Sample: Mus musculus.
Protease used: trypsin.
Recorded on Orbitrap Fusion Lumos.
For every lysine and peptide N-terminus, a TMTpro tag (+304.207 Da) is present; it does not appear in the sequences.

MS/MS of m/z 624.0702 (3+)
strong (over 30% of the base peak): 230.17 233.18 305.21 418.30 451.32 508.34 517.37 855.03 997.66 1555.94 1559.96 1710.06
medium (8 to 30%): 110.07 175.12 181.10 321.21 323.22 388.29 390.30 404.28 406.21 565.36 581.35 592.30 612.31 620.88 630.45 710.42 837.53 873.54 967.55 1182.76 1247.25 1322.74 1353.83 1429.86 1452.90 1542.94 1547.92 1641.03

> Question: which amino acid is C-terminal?
Lysine, K.

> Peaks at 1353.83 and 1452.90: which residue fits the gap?
Measured gap 99.07 versus residue mass 99.07: a match to valine (V).

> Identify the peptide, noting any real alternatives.
* LVIQDKNK (firm)

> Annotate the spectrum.
305.21 (whole tag), 390.30 (a1), 418.30 (b1), 451.32 (y1), 517.37 (b2), 565.36 (y2), 620.88 (y5^2+), 630.45 (b3), 873.54 (b5), 997.66 (y3), 1353.83 (y6), 1452.90 (y7)